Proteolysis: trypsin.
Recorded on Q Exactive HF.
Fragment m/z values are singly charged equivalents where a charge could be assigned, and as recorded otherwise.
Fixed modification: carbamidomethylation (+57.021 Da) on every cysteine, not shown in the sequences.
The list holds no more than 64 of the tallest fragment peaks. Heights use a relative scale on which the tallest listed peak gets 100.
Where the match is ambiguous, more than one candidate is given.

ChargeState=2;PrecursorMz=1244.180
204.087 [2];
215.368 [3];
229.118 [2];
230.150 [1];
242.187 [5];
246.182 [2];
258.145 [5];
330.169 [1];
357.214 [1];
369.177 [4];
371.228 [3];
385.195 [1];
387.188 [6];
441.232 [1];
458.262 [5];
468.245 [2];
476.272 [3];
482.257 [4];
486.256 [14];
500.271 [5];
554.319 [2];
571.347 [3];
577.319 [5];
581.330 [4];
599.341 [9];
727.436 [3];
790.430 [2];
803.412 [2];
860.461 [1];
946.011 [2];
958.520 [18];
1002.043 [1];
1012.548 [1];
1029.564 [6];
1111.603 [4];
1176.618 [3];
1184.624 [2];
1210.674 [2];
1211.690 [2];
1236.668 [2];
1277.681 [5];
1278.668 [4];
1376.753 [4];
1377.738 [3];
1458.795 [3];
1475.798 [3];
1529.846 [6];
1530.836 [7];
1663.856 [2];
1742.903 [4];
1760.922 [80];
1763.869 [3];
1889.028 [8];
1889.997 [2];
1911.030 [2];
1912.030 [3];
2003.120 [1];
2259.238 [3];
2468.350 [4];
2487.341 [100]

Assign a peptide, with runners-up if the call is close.
VETGVLKPGMVVTFAPANVTTEVK (confident, 99%)

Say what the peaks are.
246.182 [y2] | 476.272 [y4] | 577.319 [y5] | 790.430 [y7] | 958.520 [y9] | 1029.564 [y10] | 1176.618 [y11] | 1277.681 [y12] | 1376.753 [y13] | 1475.798 [y14] | 1663.856 [y16] | 1760.922 [y17] | 1889.028 [y18] | 2259.238 [y22] | 229.118 [b2] | 330.169 [b3] | 387.188 [b4] | 486.256 [b5] | 599.341 [b6] | 727.436 [b7] | 1012.548 [b10] | 1111.603 [b11] | 1210.674 [b12] | 1458.795 [b14] | 1529.846 [b15] | 1911.030 [b19] | 357.214 [y3-H2O] | 458.262 [y4-H2O] | 1742.903 [y17-H2O] | 369.177 [b4-H2O] | 468.245 [b5-H2O] | 581.330 [b6-H2O] | 571.347 [a6] | 2487.341 [parent] | 242.187 [int. LK] | 258.145 [int. TGV] | 371.228 [int. TGVL] | 1530.836 [b15+i] | 1912.030 [b19+i]